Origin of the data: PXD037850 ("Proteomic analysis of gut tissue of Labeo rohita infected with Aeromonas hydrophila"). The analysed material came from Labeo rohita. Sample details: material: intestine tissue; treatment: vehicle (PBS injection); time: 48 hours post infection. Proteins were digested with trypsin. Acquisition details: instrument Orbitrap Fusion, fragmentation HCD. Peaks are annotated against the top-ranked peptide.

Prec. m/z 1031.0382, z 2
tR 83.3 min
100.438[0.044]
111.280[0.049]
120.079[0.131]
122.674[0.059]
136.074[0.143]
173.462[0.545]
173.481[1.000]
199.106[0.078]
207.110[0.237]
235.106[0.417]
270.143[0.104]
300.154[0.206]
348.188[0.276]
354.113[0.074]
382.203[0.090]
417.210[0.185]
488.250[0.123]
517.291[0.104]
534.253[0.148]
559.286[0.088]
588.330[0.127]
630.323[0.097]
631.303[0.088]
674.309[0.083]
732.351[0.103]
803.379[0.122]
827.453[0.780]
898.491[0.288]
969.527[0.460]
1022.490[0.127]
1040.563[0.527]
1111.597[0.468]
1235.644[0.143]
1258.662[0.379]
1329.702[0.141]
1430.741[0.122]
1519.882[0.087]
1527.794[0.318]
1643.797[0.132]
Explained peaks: 827.453 y9, 1040.563 y12, 1111.597 y13, 969.527 y11, 235.106 b2, 1258.662 y14, 1527.794 y17, 898.491 y10, 348.188 b3, 207.110 a2, 300.154 int LAD, 417.210 int PTAF, 534.253 b5, 136.074 imm. Y, 1329.702 y15, 120.079 imm. F, 588.330 y6, 803.379 b8, 1430.741 y16, 517.291 y5, 270.143 int PTA, 732.351 b7, 382.203 int PAAAA, 631.303 b6, 199.106 int PT
Proposed peptides:
#1 AYLADPTAFAAAAPAAAAAEVK, 0.99
Theoretical neutral mass: 2060.0579 Da
Share of listed intensity explained: 69%
Backbone bonds with an ion: 13 of 21
From protein: 60S acidic ribosomal protein P0 (ROHU_005327, A0A498NCF3)
Location: 267-288
Taxon: Labeo rohita
Measured neutral mass: 2060.062 Da
Order not fixed by the main ion series: A1-Y2, A4-D5, P14-A16, A18-K22